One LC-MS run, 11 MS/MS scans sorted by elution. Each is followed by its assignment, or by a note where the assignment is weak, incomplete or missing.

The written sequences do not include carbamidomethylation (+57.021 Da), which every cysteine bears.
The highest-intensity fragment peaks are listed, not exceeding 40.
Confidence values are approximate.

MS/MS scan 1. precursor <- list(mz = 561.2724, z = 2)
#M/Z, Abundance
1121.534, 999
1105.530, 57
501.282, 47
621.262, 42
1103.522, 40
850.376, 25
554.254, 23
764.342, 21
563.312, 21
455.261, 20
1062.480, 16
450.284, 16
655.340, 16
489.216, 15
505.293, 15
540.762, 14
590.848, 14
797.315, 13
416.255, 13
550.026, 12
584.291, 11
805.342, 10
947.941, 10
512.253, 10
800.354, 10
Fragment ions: {"501.28": "y5", "621.26": "b5", "850.38": "b8", "800.35": "y8-H2O", "489.22": "b4-NH3", "1121.53": "precursor"}
Interpretation: RFDSDAASPR
Confidence in the match: uncertain, 55%
Close rivals: nothing close

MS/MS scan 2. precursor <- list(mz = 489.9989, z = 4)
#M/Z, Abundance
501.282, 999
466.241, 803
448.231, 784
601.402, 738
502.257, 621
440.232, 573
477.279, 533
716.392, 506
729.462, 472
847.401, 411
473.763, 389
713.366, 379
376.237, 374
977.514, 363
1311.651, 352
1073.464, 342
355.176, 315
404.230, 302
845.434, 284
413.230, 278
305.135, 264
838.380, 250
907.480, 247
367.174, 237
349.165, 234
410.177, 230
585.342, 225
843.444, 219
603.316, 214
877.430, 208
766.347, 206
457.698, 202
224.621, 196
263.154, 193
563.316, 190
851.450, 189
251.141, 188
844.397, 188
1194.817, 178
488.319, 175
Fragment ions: no assignments
Interpretation: no confident match

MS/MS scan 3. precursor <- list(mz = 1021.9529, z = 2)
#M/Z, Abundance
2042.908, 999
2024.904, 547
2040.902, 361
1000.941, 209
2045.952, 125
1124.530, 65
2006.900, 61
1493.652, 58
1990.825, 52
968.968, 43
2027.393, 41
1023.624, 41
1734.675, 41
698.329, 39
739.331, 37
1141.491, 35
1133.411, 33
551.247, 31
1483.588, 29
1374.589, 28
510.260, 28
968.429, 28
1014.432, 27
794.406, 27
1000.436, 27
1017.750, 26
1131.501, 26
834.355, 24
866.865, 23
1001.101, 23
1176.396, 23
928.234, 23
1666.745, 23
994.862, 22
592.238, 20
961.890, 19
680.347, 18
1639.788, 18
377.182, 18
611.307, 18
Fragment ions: {"510.26": "y4", "611.31": "y5", "698.33": "y6", "1141.49": "y10", "1666.75": "y15", "377.18": "b3", "551.25": "b5", "739.33": "b7", "1374.59": "y12-NH3", "2042.91": "precursor"}
Interpretation: QFTSSTSYN(deam)RGDSTFESK
Confidence in the match: favoured, 65%
Close rivals: QFTSSTSYNR(cit)GDSTFESK, outside chance, 15%
Localization is not certain.

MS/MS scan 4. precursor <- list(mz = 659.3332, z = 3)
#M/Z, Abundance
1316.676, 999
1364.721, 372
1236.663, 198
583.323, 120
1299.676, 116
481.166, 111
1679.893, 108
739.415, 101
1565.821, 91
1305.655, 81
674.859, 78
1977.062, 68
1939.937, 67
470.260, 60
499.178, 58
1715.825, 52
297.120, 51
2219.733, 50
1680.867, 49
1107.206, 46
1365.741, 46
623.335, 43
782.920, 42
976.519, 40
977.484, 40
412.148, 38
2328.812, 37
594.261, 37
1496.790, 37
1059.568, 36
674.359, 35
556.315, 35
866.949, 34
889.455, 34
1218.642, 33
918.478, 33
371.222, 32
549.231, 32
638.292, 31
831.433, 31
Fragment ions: {"583.32": "y10++", "1236.66": "y11", "1364.72": "y12", "739.42": "y13++", "782.92": "y14++", "831.43": "y15++", "866.95": "y16++", "412.15": "b4", "499.18": "b5", "371.22": "y3-H2O", "1218.64": "y11-H2O", "674.36": "y12-NH3++", "297.12": "b3-H2O", "481.17": "b5-H2O", "594.26": "b6-H2O"}
Interpretation: ENAD(-h2o)SLQASLRPHADELK
Confidence in the match: uncertain, 40%
Close rivals: nothing close

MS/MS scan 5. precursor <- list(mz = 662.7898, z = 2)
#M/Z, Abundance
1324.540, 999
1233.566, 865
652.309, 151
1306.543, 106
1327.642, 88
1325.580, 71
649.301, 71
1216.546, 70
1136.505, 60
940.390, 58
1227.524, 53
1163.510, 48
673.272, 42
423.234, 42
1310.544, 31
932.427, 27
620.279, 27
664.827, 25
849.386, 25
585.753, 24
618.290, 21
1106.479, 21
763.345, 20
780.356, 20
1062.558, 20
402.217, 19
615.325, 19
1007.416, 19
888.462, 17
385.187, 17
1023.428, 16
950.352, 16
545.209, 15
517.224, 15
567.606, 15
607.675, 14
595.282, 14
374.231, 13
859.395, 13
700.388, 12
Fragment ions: {"423.23": "y3", "595.28": "y5", "652.31": "y6", "780.36": "y7", "545.21": "b4", "673.27": "b5", "763.35": "y7-NH3"}
Interpretation: DFM(ox)IQGGDFTR + a sodium ion in place of a proton (+21.982 Da) (site open)
Confidence in the match: outside chance, 35%
Close rivals: nothing close

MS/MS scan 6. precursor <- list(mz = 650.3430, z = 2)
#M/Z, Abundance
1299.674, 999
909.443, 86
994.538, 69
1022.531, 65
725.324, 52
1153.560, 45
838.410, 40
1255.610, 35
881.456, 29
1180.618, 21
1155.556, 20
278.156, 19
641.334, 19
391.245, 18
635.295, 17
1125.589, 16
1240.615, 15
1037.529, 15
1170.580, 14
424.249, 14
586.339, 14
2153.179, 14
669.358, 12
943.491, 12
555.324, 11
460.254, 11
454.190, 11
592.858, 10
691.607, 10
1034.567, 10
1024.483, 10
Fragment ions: {"278.16": "y2", "391.25": "y3", "943.49": "y8", "454.19": "b4", "725.32": "b6", "838.41": "b7", "909.44": "b8", "1022.53": "b9", "1153.56": "b10", "881.46": "a8", "994.54": "a9", "641.33": "precursor-H2O++", "1299.67": "precursor"}
Interpretation: ENLD(-h2o)RDIALMK
Confidence in the match: uncertain, 40%
Close rivals: ENLDRD(-h2o)IALMK, outside chance, 35%; E(-h2o)NLDRDIALMK, outside chance, 10%
Localization is not certain.

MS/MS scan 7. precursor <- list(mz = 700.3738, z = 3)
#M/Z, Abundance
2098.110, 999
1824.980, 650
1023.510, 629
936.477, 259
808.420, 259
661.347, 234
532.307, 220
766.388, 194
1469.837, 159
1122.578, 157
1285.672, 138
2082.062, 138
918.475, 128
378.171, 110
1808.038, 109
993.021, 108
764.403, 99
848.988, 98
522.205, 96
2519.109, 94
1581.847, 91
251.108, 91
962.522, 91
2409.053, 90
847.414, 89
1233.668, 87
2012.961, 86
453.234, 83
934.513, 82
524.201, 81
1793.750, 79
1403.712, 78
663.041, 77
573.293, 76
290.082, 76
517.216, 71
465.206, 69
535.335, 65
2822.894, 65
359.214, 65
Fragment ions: no assignments
Interpretation: none found

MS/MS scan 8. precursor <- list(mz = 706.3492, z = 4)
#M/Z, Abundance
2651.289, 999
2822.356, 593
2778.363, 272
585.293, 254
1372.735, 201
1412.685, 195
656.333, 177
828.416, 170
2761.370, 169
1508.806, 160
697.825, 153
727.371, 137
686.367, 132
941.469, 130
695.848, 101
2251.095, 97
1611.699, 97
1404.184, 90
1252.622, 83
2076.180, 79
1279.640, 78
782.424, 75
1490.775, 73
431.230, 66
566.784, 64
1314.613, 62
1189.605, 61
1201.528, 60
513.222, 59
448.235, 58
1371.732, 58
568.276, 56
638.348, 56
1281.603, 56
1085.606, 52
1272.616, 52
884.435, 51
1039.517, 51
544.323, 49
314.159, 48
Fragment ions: {"448.24": "y3", "585.29": "y4", "656.33": "y5", "727.37": "y6", "828.42": "y7", "1371.73": "y12", "686.37": "y12++", "1508.81": "y13", "2651.29": "y24", "884.44": "y24+++", "1201.53": "b12", "1314.61": "b13", "568.28": "y4-NH3", "1490.78": "y13-H2O", "1039.52": "b20-H2O++", "941.47": "precursor+++", "431.23": "PSFV internal"}
Interpretation: GNP(ox)GSHFCGGTLIHPSFVLTAAHCLR
Confidence in the match: outside chance, 30%
Close rivals: nothing close

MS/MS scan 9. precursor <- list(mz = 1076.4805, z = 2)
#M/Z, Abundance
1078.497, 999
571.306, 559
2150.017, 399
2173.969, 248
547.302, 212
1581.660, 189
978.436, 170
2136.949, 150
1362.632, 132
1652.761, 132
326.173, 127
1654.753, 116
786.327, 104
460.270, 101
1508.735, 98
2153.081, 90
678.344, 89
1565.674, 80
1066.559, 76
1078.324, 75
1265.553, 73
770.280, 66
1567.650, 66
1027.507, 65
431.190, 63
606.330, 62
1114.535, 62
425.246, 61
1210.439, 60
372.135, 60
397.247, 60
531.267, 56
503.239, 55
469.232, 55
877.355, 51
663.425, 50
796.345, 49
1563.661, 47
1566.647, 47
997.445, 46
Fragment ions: {"571.31": "y5", "431.19": "b4", "1581.66": "b13", "786.33": "b7-H2O", "997.45": "b9-NH3", "1563.66": "b13-H2O"}
Interpretation: TNTNVNCPIECFMPLDVQ
Confidence in the match: uncertain, 60%
Close rivals: nothing close

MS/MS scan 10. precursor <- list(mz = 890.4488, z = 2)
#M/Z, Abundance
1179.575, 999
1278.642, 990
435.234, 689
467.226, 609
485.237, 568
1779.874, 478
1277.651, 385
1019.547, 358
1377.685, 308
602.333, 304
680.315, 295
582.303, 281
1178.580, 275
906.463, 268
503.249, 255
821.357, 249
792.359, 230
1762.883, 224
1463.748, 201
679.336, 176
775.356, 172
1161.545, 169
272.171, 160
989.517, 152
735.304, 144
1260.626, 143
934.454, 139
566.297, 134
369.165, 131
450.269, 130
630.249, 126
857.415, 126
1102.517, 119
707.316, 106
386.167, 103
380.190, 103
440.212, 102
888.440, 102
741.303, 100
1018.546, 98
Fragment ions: no assignments
Interpretation: none found

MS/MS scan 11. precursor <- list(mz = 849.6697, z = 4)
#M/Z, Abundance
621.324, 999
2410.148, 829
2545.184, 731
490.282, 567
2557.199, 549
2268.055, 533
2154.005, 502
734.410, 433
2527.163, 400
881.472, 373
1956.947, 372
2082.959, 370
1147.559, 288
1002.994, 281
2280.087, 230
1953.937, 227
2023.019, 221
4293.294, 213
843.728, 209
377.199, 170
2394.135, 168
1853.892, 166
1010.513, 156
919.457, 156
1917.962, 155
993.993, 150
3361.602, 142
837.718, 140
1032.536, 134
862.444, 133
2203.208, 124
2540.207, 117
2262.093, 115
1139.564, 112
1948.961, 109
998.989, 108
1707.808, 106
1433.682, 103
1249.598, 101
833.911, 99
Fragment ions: no assignments
Interpretation: unassigned

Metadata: Organism: Homo sapiens. Protein digestion was performed with trypsin. Spectra from maXis.